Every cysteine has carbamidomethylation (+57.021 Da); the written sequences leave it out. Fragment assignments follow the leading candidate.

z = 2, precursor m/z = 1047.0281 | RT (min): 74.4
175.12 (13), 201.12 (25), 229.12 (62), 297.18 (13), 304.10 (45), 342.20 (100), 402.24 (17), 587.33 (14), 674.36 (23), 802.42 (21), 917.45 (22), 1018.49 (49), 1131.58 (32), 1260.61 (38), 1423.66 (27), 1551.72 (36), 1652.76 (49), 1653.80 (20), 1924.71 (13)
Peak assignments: {"b3": 342.20, "b2": 229.12, "y11": 1018.49, "y17": 1652.76, "y13": 1260.61, "y16": 1551.72, "y12": 1131.58, "y14": 1423.66, "a2": 201.12, "y8": 674.36, "y10": 917.45, "y9": 802.42, "y4": 402.24, "y7": 587.33, "y1": 175.12}
Matches:
* DLLVTGAYEITDQSGGAGGLR - 99%
Formula: C89H145N25O33
Calculated mass: 2092.0437 Da
Bonds covered: 14 of 20
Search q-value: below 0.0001
Species: Bos taurus
Measured neutral mass: 2092.042 Da

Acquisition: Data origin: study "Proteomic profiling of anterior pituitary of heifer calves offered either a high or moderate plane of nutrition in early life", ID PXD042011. The sample analysed here came from Bos taurus. Sample conditions: material: anterior pituitary; time: 21 weeks of age. Digestion enzyme: trypsin. The fragmentation method was HCD, and the measurements were made on Q Exactive HF.